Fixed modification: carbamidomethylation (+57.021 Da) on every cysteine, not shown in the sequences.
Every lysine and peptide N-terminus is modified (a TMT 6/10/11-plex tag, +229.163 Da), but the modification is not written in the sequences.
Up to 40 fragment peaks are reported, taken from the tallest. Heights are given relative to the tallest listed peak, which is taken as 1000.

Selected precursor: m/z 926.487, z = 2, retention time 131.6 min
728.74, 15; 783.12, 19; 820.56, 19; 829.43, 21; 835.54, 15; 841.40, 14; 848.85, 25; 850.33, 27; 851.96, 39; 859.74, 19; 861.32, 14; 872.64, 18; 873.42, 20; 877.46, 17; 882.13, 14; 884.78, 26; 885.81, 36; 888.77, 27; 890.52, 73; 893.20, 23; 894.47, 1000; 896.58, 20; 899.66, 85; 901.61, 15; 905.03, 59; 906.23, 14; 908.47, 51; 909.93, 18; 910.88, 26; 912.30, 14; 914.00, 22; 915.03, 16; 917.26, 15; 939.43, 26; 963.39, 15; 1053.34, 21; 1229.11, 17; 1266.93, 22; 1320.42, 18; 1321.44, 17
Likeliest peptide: DFCM(+15.99)NPQTVLLLR (confidence 60%)
Measured neutral mass: 1850.959 Da
Labelled peaks:
728.74, 15 n/a; 783.12, 19 n/a; 820.56, 19 n/a; 829.43, 21 n/a; 835.54, 15 n/a; 841.40, 14 n/a; 848.85, 25 n/a; 850.33, 27 n/a; 851.96, 39 n/a; 859.74, 19 n/a; 861.32, 14 n/a; 872.64, 18 n/a; 873.42, 20 n/a; 877.46, 17 n/a; 882.13, 14 n/a; 884.78, 26 n/a; 885.81, 36 n/a; 888.77, 27 n/a; 890.52, 73 n/a; 893.20, 23 n/a; 894.47, 1000 n/a; 896.58, 20 n/a; 899.66, 85 n/a; 901.61, 15 n/a; 905.03, 59 n/a; 906.23, 14 n/a; 908.47, 51 n/a; 909.93, 18 n/a; 910.88, 26 n/a; 912.30, 14 n/a; 914.00, 22 n/a; 915.03, 16 n/a; 917.26, 15 n/a; 939.43, 26 y8; 963.39, 15 n/a; 1053.34, 21 n/a; 1229.11, 17 n/a; 1266.93, 22 n/a; 1320.42, 18 n/a; 1321.44, 17 n/a

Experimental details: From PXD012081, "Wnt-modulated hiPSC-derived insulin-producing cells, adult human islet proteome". The biological material was derived from Homo sapiens. Conditions of this sample: run type: fraction series; material: hiPSC-derived pancreatic endocrine cells and adult pancreatic islets (mixed in TMT pool); extract: basic pH reversed-phase peptide fraction. Digested with trypsin. Setup: Orbitrap Fusion, CID. Fragment tolerance: 0.5 m/z.